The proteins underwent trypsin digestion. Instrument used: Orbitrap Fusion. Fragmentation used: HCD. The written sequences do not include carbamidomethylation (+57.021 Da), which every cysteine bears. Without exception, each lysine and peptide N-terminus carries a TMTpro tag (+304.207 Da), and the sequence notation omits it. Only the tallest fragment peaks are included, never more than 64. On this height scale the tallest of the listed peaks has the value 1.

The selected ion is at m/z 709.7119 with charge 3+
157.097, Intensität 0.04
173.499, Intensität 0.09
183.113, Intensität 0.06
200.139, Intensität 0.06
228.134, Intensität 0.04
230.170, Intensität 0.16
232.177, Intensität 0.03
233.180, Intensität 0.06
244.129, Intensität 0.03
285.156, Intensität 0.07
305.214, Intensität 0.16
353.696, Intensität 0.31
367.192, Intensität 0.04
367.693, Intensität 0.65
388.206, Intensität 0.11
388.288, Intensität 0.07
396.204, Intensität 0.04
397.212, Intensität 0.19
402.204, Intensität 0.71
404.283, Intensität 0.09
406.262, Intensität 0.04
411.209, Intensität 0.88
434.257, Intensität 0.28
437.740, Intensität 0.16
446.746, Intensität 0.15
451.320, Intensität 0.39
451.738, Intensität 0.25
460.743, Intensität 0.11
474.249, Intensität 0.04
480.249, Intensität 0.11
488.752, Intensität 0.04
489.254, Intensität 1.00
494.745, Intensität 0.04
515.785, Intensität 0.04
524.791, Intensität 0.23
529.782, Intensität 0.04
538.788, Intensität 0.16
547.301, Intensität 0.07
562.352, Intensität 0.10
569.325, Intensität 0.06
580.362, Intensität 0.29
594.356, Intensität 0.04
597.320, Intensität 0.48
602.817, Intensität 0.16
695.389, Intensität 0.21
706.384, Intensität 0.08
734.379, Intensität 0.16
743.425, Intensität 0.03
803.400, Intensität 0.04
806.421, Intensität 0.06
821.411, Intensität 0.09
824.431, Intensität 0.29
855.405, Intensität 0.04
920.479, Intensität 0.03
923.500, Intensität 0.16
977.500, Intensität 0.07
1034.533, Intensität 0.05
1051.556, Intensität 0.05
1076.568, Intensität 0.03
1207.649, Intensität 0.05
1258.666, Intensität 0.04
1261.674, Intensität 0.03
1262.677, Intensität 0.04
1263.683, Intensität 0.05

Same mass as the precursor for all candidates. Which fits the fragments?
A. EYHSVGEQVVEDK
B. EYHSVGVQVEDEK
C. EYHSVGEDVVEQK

EYHSVGVQVEDEK (B). How many b and y ions match? 13 for A, 20 for B and 12 for C.

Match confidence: secure
Peak annotations: 157.097 = internal VG | 200.139 = internal VQ-CO | 228.134 = internal VQ | 244.129 = internal SVG | 285.156 = internal GVQ | 305.214 = tag ion | 367.693 = b3 2+ | 402.204 = b4-H2O 2+ | 406.262 = a1 | 411.209 = b4 2+ | 434.257 = b1 | 451.320 = y1 | 451.738 = b5-H2O 2+ | 460.743 = b5 2+ | 480.249 = b6-H2O 2+ | 489.254 = b6 2+ | 529.782 = b7-H2O 2+ | 538.788 = b7 2+ | 562.352 = y2-H2O | 569.325 = a2 | 580.362 = y2 | 597.320 = b2 | 602.817 = b8 2+ | 695.389 = y3 | 706.384 = a3 | 734.379 = b3 | 803.400 = b4-H2O | 806.421 = y4-H2O | 821.411 = b4 | 824.431 = y4 | 920.479 = b5 | 923.500 = y5 | 977.500 = b6 | 1034.533 = y6-NH3 | 1051.556 = y6 | 1076.568 = b7 | 1207.649 = y8